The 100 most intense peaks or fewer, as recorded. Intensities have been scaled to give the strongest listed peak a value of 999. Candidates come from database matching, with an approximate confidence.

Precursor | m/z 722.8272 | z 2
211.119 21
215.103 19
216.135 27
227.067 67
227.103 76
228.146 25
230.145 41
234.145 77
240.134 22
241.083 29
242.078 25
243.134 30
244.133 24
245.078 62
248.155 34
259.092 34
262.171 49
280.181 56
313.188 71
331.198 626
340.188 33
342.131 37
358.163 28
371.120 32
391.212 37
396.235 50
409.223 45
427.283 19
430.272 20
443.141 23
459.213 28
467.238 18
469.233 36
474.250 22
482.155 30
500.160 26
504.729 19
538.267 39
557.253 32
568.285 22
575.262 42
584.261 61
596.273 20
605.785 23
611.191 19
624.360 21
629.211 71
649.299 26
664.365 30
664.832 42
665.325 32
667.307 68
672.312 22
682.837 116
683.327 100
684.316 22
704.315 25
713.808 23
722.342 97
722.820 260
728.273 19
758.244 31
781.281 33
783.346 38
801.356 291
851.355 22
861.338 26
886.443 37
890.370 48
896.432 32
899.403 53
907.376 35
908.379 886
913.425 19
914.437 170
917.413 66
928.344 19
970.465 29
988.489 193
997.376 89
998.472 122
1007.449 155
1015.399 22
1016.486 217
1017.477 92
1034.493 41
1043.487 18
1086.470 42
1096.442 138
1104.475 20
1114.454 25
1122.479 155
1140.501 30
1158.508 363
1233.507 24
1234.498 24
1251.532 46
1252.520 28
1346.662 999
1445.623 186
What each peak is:
y(2): 234.145
y(3): 331.198
y(4): 430.272
y(6): 664.365
b(2): 228.146
b(7): 781.281
b(8): 928.344
b(9): 1015.399
b(10): 1114.454
y(2)-H2O: 216.135
y(3)-H2O: 313.188
b(2)-NH3: 211.119
b(4)-H3PO4: 396.235
b(6)-H3PO4: 568.285
b(9)-H3PO4: 917.413
b(9)-H2O: 997.376
b(9)-H3PO4++: 459.213
b(10)-H3PO4: 1016.486
b(10)-H2O: 1096.442
precursor-H2O++: 713.808
Matches:
1. ARVS(ph)GDDFSVPSK (99%)
PTMs: phosphorylation on S4
Elemental formula: C58H94N17O24P
Monoisotopic mass: 1443.6395 Da
Precursor mass error: +0.2 ppm
Bond coverage: 6 of 12
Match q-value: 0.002

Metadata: The sample analysed here came from Homo sapiens. Proteins were subjected to digestion with trypsin. The spectra were recorded on Q Exactive HF-X. Multiply charged fragments may be listed at their singly charged m/z, since the data were charge-deconvoluted.